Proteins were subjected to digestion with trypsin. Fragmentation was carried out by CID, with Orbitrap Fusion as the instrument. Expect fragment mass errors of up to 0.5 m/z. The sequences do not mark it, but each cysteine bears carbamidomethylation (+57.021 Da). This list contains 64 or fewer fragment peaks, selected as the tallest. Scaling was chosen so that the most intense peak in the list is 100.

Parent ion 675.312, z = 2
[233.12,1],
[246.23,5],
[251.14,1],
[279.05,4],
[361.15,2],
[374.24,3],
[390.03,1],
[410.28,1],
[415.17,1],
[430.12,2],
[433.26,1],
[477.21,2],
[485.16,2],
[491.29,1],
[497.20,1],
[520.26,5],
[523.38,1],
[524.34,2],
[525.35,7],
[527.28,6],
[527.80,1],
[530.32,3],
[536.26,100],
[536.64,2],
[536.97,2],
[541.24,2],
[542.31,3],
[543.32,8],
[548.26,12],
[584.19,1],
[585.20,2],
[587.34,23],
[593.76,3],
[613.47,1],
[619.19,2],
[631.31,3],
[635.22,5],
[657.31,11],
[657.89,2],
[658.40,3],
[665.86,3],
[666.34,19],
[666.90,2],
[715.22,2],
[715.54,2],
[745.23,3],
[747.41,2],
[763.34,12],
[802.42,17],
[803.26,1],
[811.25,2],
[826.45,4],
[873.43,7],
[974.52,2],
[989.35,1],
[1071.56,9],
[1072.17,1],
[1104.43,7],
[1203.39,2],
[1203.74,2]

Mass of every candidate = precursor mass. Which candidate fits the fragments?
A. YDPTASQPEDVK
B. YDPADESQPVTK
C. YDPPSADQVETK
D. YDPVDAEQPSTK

Choice A, YDPTASQPEDVK. b and y ion matches: 18 for A, 6 for B, 7 for C and 6 for D.

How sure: secure, 99%
Fragment ions:
246.23  y2
587.34  y5
802.42  y7
873.43  y8
974.52  y9
1071.56  y10
536.26  y10^2
593.76  y11^2
279.05  b2
477.21  b4
548.26  b5
635.22  b6
763.34  b7
1104.43  b10
1203.39  b11
527.28  y10-H2O^2
530.32  b5-H2O
745.23  b7-H2O
520.26  a5
666.34  parent-H2O^2
803.26  y7 iso1